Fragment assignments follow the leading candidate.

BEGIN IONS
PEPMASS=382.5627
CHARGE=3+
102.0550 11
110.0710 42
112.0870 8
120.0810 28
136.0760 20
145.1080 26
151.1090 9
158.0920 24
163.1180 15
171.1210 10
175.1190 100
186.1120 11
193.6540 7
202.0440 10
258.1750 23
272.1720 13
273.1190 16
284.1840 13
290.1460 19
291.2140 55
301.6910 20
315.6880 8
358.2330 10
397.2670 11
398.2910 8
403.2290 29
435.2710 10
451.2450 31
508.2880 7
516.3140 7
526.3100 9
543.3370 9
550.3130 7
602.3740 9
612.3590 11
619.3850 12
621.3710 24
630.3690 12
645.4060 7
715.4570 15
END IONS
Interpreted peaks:
| m/z | ion |
|---|---|
| 175.1190 | y1 |
| 290.1460 | y2 |
| 403.2290 | y3 |
| 516.3140 | y4 |
| 151.1090 | b1++ |
| 543.3370 | b3 |
| 272.1720 | b3++ |
| 630.3690 | b4 |
| 315.6880 | b4++ |
| 158.0920 | y1-NH3 |
| 273.1190 | y2-NH3 |
| 397.2670 | b2-NH3 |
| 526.3100 | b3-NH3 |
| 612.3590 | b4-H2O |
| 602.3740 | a4 |
| 102.0550 | immonium E |
| 112.0870 | immonium R-NH3 |
| 145.1080 | intact tag |
Rank 1: (+144.10)-RIESLIDR, 0.99
Formula: C46[13C]3H88N15[15N]O15; Error: -2.0 ppm; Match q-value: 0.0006; Precursor neutral mass: 1144.666 Da; Residues the ladder does not order: I2-E3

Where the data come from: Species sampled: Mus musculus. The protein sample was treated with trypsin for digestion. MS instrument: Q Exactive.